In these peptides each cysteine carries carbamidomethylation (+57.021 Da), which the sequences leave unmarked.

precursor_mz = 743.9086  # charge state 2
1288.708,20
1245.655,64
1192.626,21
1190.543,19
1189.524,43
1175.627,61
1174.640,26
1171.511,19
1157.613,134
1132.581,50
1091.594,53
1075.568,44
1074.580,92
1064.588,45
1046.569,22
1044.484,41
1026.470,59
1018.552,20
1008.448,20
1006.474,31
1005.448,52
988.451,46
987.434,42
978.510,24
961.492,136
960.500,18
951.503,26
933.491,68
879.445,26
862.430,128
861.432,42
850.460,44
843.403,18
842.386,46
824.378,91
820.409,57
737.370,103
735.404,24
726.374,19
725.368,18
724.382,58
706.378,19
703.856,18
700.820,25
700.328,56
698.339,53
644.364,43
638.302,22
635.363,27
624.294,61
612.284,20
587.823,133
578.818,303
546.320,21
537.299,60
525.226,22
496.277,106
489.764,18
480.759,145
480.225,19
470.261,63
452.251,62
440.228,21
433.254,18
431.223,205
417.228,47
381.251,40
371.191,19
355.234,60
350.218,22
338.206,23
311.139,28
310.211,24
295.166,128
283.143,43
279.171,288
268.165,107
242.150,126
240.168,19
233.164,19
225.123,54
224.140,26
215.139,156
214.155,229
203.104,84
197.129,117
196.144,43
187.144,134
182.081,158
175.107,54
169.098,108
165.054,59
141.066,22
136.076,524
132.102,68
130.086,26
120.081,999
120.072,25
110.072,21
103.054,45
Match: QLLNCLHVITLY
Estimated probability: 99%
Modifications: only the fixed ones | Molecular formula: C68H111N17O18S | Mass error: +0.9 ppm | Bonds covered: 8 of 11 | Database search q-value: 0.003 | Termini: one end was not made by the enzyme | Order taken from the database: Q1-L2, C5-H7
Assigned peaks:
imm(Y) 136.076
a2 214.155
b7-18(2+) 431.223
y1 182.081
b8-18(2+) 480.759
b8-17 961.492
b10-18(2+) 587.823
b7-17 862.430
y2 295.166
b2 242.150
b9-17 1074.580
y10 1245.655
b4-17 452.251
b10-17 1175.627
b3 355.234
b9-18(2+) 537.299
b6-18 724.382
b2-17 225.123
b9 1091.594
y9 1132.581
b11-18(2+) 644.364
b7-18 861.432
b7 879.445
b10-18 1174.640
b2-18 224.140
b8 978.510
b3-17 338.206
internal NCLH 525.226
internal LHV 350.218
b7(2+) 440.228
imm(H) 110.072
b5-17 612.284
y8 1018.552
b11-17 1288.708
b6-17 725.368
b8(2+) 489.764
b8-18 960.500

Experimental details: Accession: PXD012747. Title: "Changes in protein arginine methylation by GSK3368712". The sample derives from Homo sapiens. The proteins were cleaved with trypsin. Dissociation method: HCD.